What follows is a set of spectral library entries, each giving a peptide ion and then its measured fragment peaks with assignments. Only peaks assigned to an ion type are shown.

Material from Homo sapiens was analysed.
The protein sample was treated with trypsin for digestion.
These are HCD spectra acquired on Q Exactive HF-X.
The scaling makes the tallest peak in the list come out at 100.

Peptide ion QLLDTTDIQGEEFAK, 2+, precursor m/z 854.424
120.081 <42> = Imm-F, 129.102 <57> = y1-H2O, 130.086 <20> = y1-NH3, 147.113 <37> = y1, 201.123 <11> = y2-NH3,
214.155 <100> = a2, 217.081 <19> = int DT, 218.149 <21> = y2, 224.139 <30> = b2-H2O, 225.122 <11> = b2-NH3,
229.117 <16> = int LD, 242.150 <69> = b2, 338.205 <26> = b3-NH3, 355.235 <31> = b3, 365.215 <18> = y3,
452.246 <14> = b4-H2O, 453.234 <17> = b4-NH3, 470.258 <11> = b4, 494.258 <23> = y4, 554.275 <19> = b5-NH3,
680.323 <52> = y6, 769.361 <12> = b7-H2O, 790.365 <15> = y7-H2O, 791.346 <26> = y7-NH3, 808.386 <29> = y7,
845.425 <60> = precursor-H2O++, 921.456 <26> = y8, 1036.505 <42> = y9, 1137.540 <41> = y10, 1238.601 <31> = y11,
1336.586 <13> = y12-NH3, 1353.612 <52> = y12, 1466.699 <52> = y13
How sure: 99%

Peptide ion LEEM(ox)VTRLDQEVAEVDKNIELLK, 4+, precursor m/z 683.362
201.087 <8> = int AE, 201.123 <11> = int VT, 215.139 <100> = a2, 228.135 <6> = int NI, 229.118 <6> = int LD,
243.133 <54> = b2, 260.196 <17> = y2, 357.177 <6> = int LDQ, 372.176 <10> = b3, 373.280 <9> = y3,
429.275 <7> = y7++, 536.320 <8> = y9++, 600.849 <6> = y10++, 636.365 <16> = y11++, 671.367 <8> = y17+++,
685.896 <8> = y12++, 705.055 <18> = y18+++, 729.448 <16> = y6, 738.075 <19> = y19+++, 787.082 <21> = y20+++,
814.442 <12> = y14++, 824.406 <14> = b21+++, 830.101 <52> = y21+++, 857.538 <8> = y7, 873.119 <42> = y22+++,
972.578 <22> = y8, 1058.509 <6> = b18++, 1059.013 <8> = b18++ isotope, 1071.620 <12> = y9, 1103.528 <5> = b9,
1200.665 <11> = y10, 1271.725 <17> = y11
How sure: 99%

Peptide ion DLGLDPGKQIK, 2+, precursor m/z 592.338
84.045 <9> = Imm-Q-NH3, 84.081 <20> = Imm-K-NH3, 86.097 <49> = Imm-L/I, 88.040 <2> = a1, 101.071 <4> = Imm-Q,
129.102 <100> = y1-H2O, 130.086 <10> = y1-NH3, 147.113 <23> = y1, 201.123 <46> = a2, 229.118 <19> = b2,
283.175 <4> = int PGK, 286.139 <32> = b3, 335.715 <8> = y6++, 371.227 <4> = y3-NH3, 393.227 <3> = y7++,
399.223 <3> = b4, 411.235 <3> = int PGKQ, 478.282 <12> = y9++, 514.249 <3> = b5, 519.288 <6> = b10++,
524.316 <4> = int PGKQI, 534.822 <4> = y10++, 670.424 <37> = y6, 785.453 <9> = y7, 955.559 <10> = y9
How sure: 99%

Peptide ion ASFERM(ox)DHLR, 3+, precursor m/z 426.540
102.055 <8> = Imm-E, 104.053 <6> = Imm-M, 110.072 <36> = Imm-H, 112.087 <6> = Imm-R-NH3, 120.081 <100> = Imm-F,
131.082 <14> = a2, 159.076 <13> = b2, 175.119 <35> = y1, 373.853 <5> = y8+++, 402.858 <6> = y9+++,
454.739 <8> = y7-CH4SO++, 486.736 <7> = y7++, 528.271 <21> = y8-CH4SO++, 540.283 <4> = y4, 560.272 <14> = y8++,
571.789 <27> = y9-CH4SO++, 594.781 <5> = y9-H2O++, 603.788 <21> = y9++
How sure: 95%